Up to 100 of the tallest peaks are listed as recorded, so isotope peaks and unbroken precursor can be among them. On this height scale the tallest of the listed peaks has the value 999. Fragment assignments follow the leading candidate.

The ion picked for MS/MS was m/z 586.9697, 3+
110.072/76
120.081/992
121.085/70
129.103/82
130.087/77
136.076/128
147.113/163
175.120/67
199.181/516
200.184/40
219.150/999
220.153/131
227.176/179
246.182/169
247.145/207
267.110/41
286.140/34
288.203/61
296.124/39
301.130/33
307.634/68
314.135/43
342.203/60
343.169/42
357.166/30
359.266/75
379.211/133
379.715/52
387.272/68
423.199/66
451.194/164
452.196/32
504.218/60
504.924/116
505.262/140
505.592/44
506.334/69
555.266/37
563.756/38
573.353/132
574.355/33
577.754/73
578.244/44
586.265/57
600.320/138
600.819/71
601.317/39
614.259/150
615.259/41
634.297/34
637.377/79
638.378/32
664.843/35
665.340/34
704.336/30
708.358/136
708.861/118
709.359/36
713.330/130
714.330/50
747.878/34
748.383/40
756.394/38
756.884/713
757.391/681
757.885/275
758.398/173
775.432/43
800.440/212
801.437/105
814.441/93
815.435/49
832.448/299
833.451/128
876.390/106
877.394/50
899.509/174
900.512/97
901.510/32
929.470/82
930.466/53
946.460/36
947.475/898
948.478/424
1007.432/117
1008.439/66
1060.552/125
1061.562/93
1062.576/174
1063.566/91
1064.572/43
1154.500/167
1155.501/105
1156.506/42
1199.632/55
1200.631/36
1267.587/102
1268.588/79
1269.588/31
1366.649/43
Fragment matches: H immonium at 110.072, F immonium at 120.081, F immonium isotope at 121.085, y1-H2O at 129.103, y1-NH3 at 130.087, Y immonium at 136.076, y1 at 147.113, a2 at 219.150, a2 isotope at 220.153, y2 at 246.182, b2 at 247.145, int. Q(deam)H at 267.110, int. PSQ(deam)-H2O at 296.124, int. HY at 301.130, int. PSQ(deam) at 314.135, y3 at 359.266, int. PSQ(deam)H at 451.194, int. PSQ(deam)H isotope at 452.196, y12+++ at 504.924, y12+++ isotope at 505.262, y12+++ 2nd isotope at 505.592, y4 at 506.334, int. YMFL at 555.266, y9++ at 600.320, y9++ isotope at 600.819, y9++ 2nd isotope at 601.317, int. PSQ(deam)HY at 614.259, int. PSQ(deam)HY isotope at 615.259, y5 at 637.377, y5 isotope at 638.378, y10++ at 664.843, y10++ isotope at 665.340, y11++ at 708.358, y11++ isotope at 708.861, y11++ 2nd isotope at 709.359, int. PSQ(deam)HYV at 713.330, int. PSQ(deam)HYV isotope at 714.330, y12-H2O++ at 747.878, y12-H2O++ isotope at 748.383, y12++ at 756.884, y12++ isotope at 757.391, y6 at 800.440, y6 isotope at 801.437, y7 at 899.509, y7 isotope at 900.512, y7 2nd isotope at 901.510, y8 at 1062.576, y9 at 1199.632, y9 isotope at 1200.631
Candidate sequences:
1) FVPSQ(deam)HYVYMFLVK (confidence 0.99)
Molecular formula: C87H123N17O20S | Monoisotopic mass: 1757.8851 Da | Cleavages seen: 12 of 13 | Protein's organism: Homo sapiens

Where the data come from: Sample: Homo sapiens. Peptides were produced with trypsin as the protease. Method used for fragmentation: HCD.